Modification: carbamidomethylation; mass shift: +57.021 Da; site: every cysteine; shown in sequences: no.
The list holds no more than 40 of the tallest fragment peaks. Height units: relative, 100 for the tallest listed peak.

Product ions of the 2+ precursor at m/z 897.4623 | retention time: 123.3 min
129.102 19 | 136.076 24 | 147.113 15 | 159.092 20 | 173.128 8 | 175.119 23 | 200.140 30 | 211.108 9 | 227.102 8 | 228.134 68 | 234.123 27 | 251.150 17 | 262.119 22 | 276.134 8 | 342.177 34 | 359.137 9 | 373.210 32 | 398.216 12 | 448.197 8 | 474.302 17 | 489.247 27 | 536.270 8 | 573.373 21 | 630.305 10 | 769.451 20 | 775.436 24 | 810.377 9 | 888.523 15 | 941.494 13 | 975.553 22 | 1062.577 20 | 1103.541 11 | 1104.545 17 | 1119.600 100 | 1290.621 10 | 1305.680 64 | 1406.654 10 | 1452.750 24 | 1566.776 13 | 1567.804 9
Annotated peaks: 159.092 -> immonium W, 175.119 -> y1, 200.140 -> a2, 211.108 -> b2-NH3, 228.134 -> b2, 234.123 -> internal-NF-CO, 262.119 -> internal-NF, 342.177 -> b3, 448.197 -> internal-NFW, 474.302 -> y4, 489.247 -> b4, 573.373 -> y5, 775.436 -> y7, 888.523 -> y8, 975.553 -> y9, 1062.577 -> y10, 1119.600 -> y11, 1305.680 -> y12, 1452.750 -> y13
Peptide call: NLNFWGSSLSDVSLVR
P(correct): 99%
Modifications: none
Explained intensity: 67%
Cleavages seen: 11 of 15
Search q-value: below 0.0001
Source protein: Uncharacterized protein (NEMVEDRAFT_v1g236584, A7RRY6)
Protein positions: 23-38
Precursor neutral mass: 1792.910 Da

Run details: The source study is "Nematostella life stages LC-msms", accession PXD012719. organism=Nematostella vectensis. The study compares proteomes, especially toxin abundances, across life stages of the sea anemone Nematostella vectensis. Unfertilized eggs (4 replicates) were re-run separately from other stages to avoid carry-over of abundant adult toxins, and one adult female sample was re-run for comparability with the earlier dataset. The sample was digested using trypsin. Mass spectrometer Q Exactive, fragmentation HCD.